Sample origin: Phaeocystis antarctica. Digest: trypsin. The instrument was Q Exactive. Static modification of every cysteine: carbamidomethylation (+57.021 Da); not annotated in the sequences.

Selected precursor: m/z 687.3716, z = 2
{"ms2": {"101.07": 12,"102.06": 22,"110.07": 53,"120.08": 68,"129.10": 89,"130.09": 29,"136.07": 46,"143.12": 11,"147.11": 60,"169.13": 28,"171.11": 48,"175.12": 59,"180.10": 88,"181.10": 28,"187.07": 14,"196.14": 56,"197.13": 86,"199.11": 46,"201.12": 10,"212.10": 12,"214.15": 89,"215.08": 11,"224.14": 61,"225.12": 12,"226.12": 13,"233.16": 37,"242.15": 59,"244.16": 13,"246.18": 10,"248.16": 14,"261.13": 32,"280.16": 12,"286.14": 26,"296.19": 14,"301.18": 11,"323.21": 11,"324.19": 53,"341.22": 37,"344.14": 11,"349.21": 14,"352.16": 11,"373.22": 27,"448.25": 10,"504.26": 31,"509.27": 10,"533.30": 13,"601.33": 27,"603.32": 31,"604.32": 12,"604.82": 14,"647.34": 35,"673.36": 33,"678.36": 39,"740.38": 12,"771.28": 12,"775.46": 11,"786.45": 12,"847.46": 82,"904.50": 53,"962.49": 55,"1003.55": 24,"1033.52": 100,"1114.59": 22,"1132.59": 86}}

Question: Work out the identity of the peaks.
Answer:
a1: 101.07
y1: 175.12
a2: 214.15
b2-H2O: 224.14
b2-NH3: 225.12
b2: 242.15
VAD internal: 286.14
b3-H2O: 323.21
b3-NH3: 324.19
b3: 341.22
b5-H2O: 509.27
y5: 533.30
y6: 647.34
p-H2O^2: 678.36
y8: 847.46
y9: 962.49
y10: 1033.52
y11-H2O: 1114.59
y11: 1132.59

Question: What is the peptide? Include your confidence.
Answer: QLVADSLNSSLAR (0.99)

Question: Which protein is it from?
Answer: Uncharacterized protein (PANT1444_LOCUS3508, A0A7S0H9H3), residues 187 to 199.